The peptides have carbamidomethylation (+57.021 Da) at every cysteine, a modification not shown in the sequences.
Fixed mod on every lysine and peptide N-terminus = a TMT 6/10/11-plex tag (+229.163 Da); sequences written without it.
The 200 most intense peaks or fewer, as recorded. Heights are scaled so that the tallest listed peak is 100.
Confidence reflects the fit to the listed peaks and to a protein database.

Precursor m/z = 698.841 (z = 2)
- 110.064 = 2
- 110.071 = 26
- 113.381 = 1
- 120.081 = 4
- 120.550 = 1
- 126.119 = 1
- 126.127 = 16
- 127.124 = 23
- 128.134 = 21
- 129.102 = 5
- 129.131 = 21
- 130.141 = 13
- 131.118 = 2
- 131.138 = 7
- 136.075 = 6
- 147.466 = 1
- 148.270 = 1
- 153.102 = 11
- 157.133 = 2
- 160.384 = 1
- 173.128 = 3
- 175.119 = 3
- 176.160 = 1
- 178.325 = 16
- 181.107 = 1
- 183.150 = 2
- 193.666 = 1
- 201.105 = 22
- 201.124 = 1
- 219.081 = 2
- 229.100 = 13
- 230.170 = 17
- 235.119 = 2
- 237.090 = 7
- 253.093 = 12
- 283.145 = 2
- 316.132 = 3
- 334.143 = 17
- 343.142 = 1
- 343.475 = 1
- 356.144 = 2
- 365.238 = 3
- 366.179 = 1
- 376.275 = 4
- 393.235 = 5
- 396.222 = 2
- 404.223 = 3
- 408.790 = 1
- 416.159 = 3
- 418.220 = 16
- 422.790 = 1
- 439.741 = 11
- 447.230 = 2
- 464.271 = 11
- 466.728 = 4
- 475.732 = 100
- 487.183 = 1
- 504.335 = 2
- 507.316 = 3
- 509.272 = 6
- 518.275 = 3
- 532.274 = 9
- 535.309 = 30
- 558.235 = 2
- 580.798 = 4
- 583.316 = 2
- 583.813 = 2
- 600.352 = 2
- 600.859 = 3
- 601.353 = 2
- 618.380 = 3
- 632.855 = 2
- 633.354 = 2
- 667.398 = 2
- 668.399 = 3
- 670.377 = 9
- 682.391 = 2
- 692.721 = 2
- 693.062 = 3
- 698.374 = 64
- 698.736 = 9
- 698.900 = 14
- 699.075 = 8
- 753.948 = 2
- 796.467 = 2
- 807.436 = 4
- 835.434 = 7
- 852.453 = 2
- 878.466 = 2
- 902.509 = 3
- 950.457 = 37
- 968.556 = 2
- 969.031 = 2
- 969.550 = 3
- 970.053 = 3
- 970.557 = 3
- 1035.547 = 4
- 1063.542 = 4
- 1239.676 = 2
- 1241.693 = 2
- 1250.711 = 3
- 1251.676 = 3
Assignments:
- b6^2, 475.73
- b6, 950.46
- b3, 535.31
- imm. H, 110.07
- reporter ion, 127.12
- int PM-28, 201.11
- reporter ion, 128.13
- reporter ion, 129.13
- y3, 334.14
- intact tag, 230.17
- reporter ion, 126.13
- b5^2, 418.22
- reporter ion, 130.14
- int PM, 229.10
- int HD, 253.09
- b2, 464.27
- b7^2, 532.27
- y2, 237.09
- reporter ion, 131.14
- b5, 835.43
- imm. Y, 136.08
- b1, 393.24
- b8^2, 580.80
- b7, 1063.54
- a5, 807.44
- b6-18^2, 466.73
- a7, 1035.55
- int YHD, 416.16
- y3-18, 316.13
- a3, 507.32
- a1, 365.24
- y4, 447.23
- y2-18, 219.08
- int HDL, 366.18
- reporter ion, 126.12
Peptide call: YAAYHDLPMS (0.99)
Mods: only the fixed ones
Calculated mass: 1395.6696 Da
Intensity explained: 64%
Backbone bonds with an ion: 7 of 9
From protein: Deoxyribose-phosphate aldolase (DERA, Q9Y315)
Position in protein: 309-318
Protein's organism: Homo sapiens
Observed mass: 1395.667 Da
Order not shown by the fragments: Y4-H5, M9-S10

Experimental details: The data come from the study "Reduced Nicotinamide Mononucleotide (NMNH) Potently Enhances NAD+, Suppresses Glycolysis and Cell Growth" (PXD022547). Origin (species): Homo sapiens. Sample details: material: cultured cells. Peptides were produced with trypsin as the protease. Peptides were fragmented with HCD and the spectra were recorded on Orbitrap Fusion Lumos.